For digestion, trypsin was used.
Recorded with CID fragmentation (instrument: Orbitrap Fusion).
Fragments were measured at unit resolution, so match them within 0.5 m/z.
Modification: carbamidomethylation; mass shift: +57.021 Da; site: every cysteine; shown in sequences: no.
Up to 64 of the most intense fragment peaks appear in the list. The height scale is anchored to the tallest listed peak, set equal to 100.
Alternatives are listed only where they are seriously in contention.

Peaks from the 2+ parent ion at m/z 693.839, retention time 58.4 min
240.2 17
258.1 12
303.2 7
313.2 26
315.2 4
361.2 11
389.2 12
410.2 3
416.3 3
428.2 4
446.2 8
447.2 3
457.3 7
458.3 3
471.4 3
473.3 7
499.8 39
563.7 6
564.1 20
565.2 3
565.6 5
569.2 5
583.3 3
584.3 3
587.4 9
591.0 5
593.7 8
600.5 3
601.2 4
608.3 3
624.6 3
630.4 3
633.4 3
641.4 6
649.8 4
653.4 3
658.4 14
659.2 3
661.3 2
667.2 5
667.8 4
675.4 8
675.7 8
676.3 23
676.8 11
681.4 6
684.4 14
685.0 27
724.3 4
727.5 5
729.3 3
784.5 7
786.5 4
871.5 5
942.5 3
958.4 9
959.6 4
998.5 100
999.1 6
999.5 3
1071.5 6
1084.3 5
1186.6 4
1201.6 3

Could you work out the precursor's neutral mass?
Computed: 1385.663 Da. Method: (m/z − 1.00728) × 2.

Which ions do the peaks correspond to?
240.2: b3-H2O, 258.1: b3, 303.2: y3, 361.2: a4, 389.2: b4, 416.3: y4, 473.3: y5, 499.8: y10^2, 569.2: y6-H2O, 583.3: b6-H2O, 587.4: y6, 593.7: y12^2, 601.2: b6, 641.4: y7-NH3, 658.4: y7, 659.2: y7+i, 685.0: precursor-H2O^2, 729.3: b7, 786.5: y8, 998.5: y10, 1186.6: y12

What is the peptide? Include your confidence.
LSGMPDQANGLGAR (very high)

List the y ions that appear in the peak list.
y3, y4, y5, y6, y7, y8, y10 and y12.

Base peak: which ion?
m/z 998.5: y10, the last 10 residues (PDQANGLGAR), charge 1+.

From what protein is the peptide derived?
Protein krueppel (AB1Y20_022924, A0AB34JFL2), residues 447 to 460.